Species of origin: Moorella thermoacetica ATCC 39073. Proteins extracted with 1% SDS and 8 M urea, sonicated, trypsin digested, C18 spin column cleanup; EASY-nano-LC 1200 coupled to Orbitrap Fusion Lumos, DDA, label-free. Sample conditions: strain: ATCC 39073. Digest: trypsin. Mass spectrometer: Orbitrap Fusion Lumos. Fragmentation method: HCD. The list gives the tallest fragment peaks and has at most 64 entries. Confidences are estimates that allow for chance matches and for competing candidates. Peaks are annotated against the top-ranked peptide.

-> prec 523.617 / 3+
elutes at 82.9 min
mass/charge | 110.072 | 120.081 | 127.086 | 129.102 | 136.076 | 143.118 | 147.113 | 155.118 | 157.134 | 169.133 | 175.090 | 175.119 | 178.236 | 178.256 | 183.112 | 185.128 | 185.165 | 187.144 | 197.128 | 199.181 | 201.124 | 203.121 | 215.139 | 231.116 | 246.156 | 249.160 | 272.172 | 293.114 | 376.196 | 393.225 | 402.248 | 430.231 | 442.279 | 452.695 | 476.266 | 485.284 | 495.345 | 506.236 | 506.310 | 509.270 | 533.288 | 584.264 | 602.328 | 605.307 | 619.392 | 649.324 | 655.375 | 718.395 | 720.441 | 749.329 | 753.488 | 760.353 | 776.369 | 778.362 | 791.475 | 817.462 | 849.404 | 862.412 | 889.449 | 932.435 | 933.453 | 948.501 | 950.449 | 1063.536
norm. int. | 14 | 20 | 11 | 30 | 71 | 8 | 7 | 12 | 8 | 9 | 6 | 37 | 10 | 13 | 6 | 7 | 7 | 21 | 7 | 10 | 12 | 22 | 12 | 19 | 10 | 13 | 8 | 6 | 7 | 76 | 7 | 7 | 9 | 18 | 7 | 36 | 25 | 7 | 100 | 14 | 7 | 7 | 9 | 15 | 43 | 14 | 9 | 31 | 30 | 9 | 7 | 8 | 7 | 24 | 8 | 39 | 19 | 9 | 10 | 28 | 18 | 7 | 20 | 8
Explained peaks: 175.119 [y1 +R] | 246.156 [y2 +A] | 393.225 [y3 +F] | 506.310 [y4 +L] | 619.392 [y5 +L] | 720.441 [y6 +T] | 791.475 [y7 +A] | 649.324 [b5] | 778.362 [b6 +E] | 849.404 [b7 +A] | 950.449 [b8 +T] | 1063.536 [b9 +L] | 376.196 [y3-NH3] | 509.270 [y9-H2O^2] | 760.353 [b6-H2O] | 932.435 [b8-H2O] | 187.144 [internal TL-CO] | 197.128 [internal TL-H2O] | 215.139 [internal TL] | 293.114 [internal YE] | 120.081 [imm. F] | 136.076 [imm. Y]
Putative IDs:
* KYELDEATLLFAR: 99%
Mods: none; Backbone bonds with an ion: 8 of 12; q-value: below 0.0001; Protein match: Transcriptional regulator, XRE family (Moth_0278, Q2RLS7); Residues: 77-89; Neutral mass: 1567.829 Da
Looks chimeric with: VMVLELMGR, charge 2, m/z 524.29; its peaks: 231.116 [b2] | 476.266 [y4] | 605.307 [y5] | 718.395 [y6] | 817.462 [y7] | 948.501 [y8]